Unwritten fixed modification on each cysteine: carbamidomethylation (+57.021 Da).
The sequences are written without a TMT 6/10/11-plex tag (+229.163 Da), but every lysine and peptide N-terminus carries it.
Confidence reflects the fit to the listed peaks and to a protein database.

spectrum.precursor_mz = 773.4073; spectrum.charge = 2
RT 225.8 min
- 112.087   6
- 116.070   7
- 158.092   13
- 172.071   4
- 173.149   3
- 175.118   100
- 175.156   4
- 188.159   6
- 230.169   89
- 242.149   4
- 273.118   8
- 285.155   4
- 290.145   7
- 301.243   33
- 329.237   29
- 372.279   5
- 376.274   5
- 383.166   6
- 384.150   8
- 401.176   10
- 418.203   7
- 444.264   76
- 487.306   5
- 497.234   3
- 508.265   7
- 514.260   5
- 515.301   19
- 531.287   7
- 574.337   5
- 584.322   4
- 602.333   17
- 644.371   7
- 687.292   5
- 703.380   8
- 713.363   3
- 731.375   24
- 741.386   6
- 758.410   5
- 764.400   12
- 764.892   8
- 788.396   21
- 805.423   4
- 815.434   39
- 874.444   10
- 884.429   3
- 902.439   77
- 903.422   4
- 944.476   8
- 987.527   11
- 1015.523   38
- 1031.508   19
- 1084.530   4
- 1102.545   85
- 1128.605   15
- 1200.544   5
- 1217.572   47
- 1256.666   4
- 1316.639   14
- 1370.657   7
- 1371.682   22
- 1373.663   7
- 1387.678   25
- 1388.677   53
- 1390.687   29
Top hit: VDASEGNLLQDR - 99%
Mass error: +0.2 ppm
Bonds covered: 11 of 11
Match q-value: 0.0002
Residues whose order the peaks leave open: none
Matched peaks: 175.118 = y1, 230.169 = intact tag, 1102.545 = y10, 902.439 = b7, 444.264 = b2, 1217.572 = y11, 815.434 = y7, 1015.523 = b8, 301.243 = a1, 329.237 = b1, 731.375 = b5, 1371.682 = b11, 788.396 = b6, 515.301 = b3, 1031.508 = y9, 602.333 = b4, 1128.605 = b9, 158.092 = y1-NH3, 764.400 = precursor-H2O²⁺, 987.527 = a8, 401.176 = y3-NH3, 874.444 = a7, 273.118 = y2-NH3, 764.892 = precursor-NH3²⁺, 703.380 = a5, 944.476 = y8, 418.203 = y3, 531.287 = y4, 644.371 = y5, 290.145 = y2, 741.386 = y6-NH3, 112.087 = immonium R-NH3, 514.260 = y4-NH3, 1200.544 = y11-NH3, 487.306 = a3, 758.410 = y6, 574.337 = a4, 584.322 = b4-H2O, 242.149 = int(LQ), 285.155 = int(GNL), 1256.666 = b10, 172.071 = int(GN), 1084.530 = y10-H2O, 713.363 = b5-H2O, 884.429 = b7-H2O

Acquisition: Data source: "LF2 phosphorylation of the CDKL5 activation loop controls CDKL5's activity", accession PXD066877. The sample comes from Chlamydomonas reinhardtii. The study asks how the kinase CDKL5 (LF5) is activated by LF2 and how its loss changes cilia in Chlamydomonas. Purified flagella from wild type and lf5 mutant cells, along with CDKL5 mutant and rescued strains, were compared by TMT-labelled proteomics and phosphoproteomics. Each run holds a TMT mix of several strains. The sample: method: TMT 6-plex, Q Exactive Plus. Digested with trypsin. Precursor fragmentation: HCD.